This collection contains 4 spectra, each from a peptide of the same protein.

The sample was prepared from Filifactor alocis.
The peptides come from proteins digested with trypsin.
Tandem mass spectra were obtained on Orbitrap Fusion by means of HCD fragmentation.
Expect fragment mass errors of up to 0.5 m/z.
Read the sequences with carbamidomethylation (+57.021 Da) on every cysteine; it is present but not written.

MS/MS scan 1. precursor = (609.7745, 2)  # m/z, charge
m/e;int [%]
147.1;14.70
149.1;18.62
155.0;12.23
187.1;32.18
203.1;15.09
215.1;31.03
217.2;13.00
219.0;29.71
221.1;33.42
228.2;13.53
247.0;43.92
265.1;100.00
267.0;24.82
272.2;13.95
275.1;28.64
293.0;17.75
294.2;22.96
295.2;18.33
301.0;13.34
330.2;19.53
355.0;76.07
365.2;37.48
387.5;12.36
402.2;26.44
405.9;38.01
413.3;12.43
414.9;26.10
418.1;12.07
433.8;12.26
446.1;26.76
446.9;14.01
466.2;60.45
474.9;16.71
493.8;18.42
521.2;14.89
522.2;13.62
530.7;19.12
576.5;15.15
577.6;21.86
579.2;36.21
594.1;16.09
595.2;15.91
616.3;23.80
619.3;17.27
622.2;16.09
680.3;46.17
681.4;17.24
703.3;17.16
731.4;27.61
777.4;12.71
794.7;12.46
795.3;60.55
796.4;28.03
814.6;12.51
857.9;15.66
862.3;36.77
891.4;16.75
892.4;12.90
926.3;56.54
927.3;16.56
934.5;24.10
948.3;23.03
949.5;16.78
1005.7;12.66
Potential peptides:
1. EYMDTLTAM(ox)K, probability 0.99
Annotation: a2 265.1 | y7 795.3 | y4 466.2 | y8 926.3 | y6 680.3 | y3 365.2 | y5 579.2 | b2-H2O 275.1 | y7 isotope 796.4 | y2 294.2 | b2 293.0 | y6 isotope 681.4 | y8 isotope 927.3 | b5-H2O 622.2 | b4-H2O 521.2 | y1 147.1 | y7-H2O 777.4

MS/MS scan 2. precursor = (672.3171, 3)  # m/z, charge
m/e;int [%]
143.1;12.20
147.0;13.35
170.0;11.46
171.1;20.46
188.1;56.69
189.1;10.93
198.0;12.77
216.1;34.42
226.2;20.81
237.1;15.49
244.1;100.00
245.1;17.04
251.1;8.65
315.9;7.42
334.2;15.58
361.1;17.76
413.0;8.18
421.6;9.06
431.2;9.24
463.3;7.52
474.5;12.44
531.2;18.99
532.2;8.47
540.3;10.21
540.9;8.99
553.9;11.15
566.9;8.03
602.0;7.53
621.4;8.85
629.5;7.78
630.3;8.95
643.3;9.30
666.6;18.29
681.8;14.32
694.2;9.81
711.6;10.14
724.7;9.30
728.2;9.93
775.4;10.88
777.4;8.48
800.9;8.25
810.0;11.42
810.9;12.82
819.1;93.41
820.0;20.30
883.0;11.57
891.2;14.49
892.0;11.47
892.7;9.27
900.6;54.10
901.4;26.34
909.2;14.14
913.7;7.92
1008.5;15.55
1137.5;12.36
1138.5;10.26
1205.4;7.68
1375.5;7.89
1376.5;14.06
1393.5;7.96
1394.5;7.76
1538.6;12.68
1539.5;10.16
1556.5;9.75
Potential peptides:
1. NTYSTSSHEVNTYTSVPK, probability 0.99
Annotation: y2 244.1 | y15^2 819.1 | a2 188.1 | y16^2 900.6 | b2 216.1 | y5 531.2 | parent-H2O^3 666.6 | b3-H2O 361.1 | y9 1008.5 | y12^2 681.8 | y1 147.0 | b2-H2O 198.0 | y10 1137.5 | y15-H2O^2 810.0 | b10^2 553.9 | y14^2 775.4 | y10 isotope 1138.5 | y6 694.2 | y13^2 724.7 | y7-H2O 777.4 | y5 isotope 532.2 | y11-NH3^2 629.5 | b11-H2O^2 602.0

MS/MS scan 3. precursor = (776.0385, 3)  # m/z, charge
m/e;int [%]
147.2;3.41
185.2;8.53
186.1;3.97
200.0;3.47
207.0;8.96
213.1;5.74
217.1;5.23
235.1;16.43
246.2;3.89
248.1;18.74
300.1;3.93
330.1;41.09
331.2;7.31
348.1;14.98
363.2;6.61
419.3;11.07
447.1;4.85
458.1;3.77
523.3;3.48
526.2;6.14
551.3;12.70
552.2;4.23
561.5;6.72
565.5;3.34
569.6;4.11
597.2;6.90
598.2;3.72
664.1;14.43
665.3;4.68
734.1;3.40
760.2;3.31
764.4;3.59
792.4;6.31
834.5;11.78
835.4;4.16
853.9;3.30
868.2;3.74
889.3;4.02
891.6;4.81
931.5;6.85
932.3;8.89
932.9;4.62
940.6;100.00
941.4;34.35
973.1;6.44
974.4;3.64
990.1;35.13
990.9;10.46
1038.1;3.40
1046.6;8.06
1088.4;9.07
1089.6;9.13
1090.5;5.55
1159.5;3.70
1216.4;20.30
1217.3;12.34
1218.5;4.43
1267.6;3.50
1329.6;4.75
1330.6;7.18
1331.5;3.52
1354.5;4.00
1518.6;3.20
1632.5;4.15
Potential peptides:
1. FSIVPDSNHIGAAQEYAYDTK, probability 0.99
Annotation: y17^2 940.6 | b3-H2O or b6^2 330.1 | y18^2 990.1 | y11 1216.4 | y2 248.1 | b2 235.1 | b3 348.1 | y11 isotope 1217.3 | y15^2 834.5 | y9 1088.4 | a2 207.0 | y17-NH3^2 932.3 | y19^2 1046.6 | y5 597.2 | y17-H2O^2 931.5 | y3 363.2 | y4 526.2 | b2-H2O 217.1 | b4 447.1 | y12 1329.6 | y7 889.3 | y10 1159.5 | y1 147.2 | y6 760.2

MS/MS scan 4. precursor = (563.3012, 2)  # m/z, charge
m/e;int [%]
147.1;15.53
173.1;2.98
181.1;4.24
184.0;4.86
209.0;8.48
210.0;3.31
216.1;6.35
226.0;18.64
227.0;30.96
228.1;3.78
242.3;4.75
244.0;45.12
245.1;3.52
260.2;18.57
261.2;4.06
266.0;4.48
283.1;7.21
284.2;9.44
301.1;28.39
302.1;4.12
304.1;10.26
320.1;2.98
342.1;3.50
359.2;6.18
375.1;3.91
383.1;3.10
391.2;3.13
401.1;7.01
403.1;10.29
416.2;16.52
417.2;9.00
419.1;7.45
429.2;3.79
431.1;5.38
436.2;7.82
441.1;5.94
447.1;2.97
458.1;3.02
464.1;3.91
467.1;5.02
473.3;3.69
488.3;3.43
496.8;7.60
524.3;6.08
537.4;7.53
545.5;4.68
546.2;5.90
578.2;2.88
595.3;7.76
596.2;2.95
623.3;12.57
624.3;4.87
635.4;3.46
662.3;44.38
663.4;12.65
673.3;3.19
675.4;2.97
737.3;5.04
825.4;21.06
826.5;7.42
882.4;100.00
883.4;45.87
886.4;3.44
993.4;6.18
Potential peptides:
1. DQGYVFGVLK, probability 0.99
Annotation: y8 882.4 | y8 isotope 883.4 | b2 244.0 | y6 662.3 | b2-NH3 227.0 | b3 301.1 | y7 825.4 | b2-H2O 226.0 | y2 260.2 | y4 416.2 | y1 147.1 | y6 isotope 663.4 | b3-NH3 284.2 | a4 436.2 | y7 isotope 826.5 | b3-H2O 283.1 | a2 216.1 | y9-NH3 993.4 | y3 359.2 | b5-NH3 546.2 | b4 464.1 | b4-NH3 447.1

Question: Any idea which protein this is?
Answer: Polysaccharide deacetylase (HMPREF0389_00484, D6GSC7).

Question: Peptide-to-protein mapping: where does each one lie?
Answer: NTYSTSSHEVNTYTSVPK (5-22), FSIVPDSNHIGAAQEYAYDTK (101-121), EYMDTLTAMK (220-229), DQGYVFGVLK (333-342).

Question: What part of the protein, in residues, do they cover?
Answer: Out of 342 residues, 59; that is 17%.